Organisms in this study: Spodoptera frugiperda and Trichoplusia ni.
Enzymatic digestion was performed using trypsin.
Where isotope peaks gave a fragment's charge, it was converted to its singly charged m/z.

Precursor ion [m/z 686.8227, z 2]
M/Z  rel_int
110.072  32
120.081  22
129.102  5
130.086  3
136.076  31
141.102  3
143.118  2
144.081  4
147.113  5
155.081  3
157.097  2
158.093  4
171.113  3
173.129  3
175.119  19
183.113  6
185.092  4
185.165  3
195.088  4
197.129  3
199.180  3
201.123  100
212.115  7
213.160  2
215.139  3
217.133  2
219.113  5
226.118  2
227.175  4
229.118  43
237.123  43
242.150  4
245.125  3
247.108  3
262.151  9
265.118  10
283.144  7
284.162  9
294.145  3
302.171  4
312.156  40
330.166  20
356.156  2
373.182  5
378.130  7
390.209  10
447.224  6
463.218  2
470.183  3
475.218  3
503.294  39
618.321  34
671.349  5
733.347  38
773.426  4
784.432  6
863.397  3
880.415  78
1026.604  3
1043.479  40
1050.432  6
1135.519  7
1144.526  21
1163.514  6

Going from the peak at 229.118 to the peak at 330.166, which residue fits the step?
The peaks are 101.048 apart, matching threonine (T) with residue mass 101.048.

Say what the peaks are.
120.081 imm(F), 136.076 imm(Y), 158.093 y1-NH3, 175.119 y1, 197.129 int LT-H2O, 201.123 a2, 215.139 int LT, 229.118 b2, 237.123 int TY-CO, 242.150 int IQ, 245.125 y2-NH3, 247.108 int TY-H2O, 262.151 y2, 265.118 int TY, 302.171 a3, 312.156 b3-H2O, 330.166 b3, 373.182 y3-NH3, 378.130 int FDD, 390.209 y3, 475.218 b4-H2O, 503.294 y4, 618.321 y5, 733.347 y6, 863.397 y7-NH3, 880.415 y7, 1043.479 y8, 1144.526 y9

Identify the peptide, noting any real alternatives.
DLTYFDDIQSR
Assignment confidence: 99%
Competing matches: n/a

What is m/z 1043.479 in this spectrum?
The peak at m/z 1043.479 is assigned to y8, which represents the last 8 residues (YFDDIQSR), charge 1+.